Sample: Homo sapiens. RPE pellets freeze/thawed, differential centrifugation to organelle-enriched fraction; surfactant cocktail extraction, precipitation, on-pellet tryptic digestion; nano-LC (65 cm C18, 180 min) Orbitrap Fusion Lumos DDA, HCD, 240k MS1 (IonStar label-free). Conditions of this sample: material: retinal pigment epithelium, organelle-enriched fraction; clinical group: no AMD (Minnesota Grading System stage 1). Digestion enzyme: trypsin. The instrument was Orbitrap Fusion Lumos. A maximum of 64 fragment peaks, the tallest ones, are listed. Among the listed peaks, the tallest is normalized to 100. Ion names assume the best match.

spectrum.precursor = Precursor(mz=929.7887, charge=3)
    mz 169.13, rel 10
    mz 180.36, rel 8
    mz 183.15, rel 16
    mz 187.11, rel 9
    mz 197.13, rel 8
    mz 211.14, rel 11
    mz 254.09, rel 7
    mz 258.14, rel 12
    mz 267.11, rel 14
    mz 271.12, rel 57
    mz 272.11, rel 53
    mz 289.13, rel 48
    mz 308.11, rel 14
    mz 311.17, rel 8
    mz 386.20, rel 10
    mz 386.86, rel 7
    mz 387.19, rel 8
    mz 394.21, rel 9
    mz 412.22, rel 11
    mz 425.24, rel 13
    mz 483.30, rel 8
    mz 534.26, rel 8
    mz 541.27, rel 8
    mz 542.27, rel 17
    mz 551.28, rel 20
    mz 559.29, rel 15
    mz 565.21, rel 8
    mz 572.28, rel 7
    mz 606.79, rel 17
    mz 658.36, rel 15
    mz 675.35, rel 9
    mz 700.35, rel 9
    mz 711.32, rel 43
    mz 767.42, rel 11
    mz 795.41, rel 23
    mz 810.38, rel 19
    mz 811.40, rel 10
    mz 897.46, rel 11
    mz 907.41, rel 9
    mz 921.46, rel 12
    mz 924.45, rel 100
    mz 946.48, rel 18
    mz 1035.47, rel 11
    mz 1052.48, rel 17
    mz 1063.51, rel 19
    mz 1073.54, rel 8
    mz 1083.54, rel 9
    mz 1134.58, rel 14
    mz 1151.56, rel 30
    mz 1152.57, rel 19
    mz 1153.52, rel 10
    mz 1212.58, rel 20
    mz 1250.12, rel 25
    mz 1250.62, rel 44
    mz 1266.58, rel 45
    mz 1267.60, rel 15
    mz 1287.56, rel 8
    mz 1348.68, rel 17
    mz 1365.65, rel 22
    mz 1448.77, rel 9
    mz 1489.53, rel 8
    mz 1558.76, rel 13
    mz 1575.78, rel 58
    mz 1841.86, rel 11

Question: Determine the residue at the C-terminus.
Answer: Lysine (K)

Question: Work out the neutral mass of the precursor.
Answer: (m/z − 1.00728) × 3 = 2786.344 Da.

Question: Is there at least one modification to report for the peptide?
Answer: Yes, the following: carbamidomethylation on C1 and carbamidomethylation on C19.

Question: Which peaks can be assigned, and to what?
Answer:
169.13,internal-PV-CO
183.15,internal-PL-CO
197.13,internal-PV
211.14,internal-PL
258.14,y2-H2O
267.11,internal-HE
271.12,b2-H2O
272.11,b2-NH3
289.13,b2
308.11,internal-C(+57.02)F
311.17,internal-PVN
386.20,y3-H2O
387.19,y3-NH3
412.22,internal-PVNT
425.24,internal-PLVD
534.26,y4-NH3
542.27,b9^2
551.28,y4
559.29,internal-PVNTF
565.21,internal-C(+57.02)FQE
606.79,b10^2
658.36,internal-PVNTFV
700.35,b6
711.32,y5
810.38,y6
907.41,y7-NH3
921.46,y15^2
946.48,b8
1035.47,y8-NH3
1052.48,y8
1083.54,b9
1151.56,y9
1212.58,b10
1250.12,y21^2
1250.62,y21^2 13C
1266.58,y10
1365.65,y11
1558.76,y13-NH3
1575.78,y13
1841.86,y15

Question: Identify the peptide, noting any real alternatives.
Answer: C(+57.02)KPVNTFVHEPLVDVQNVC(+57.02)FQEK (confident)

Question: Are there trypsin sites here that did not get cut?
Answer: Zero missed sites.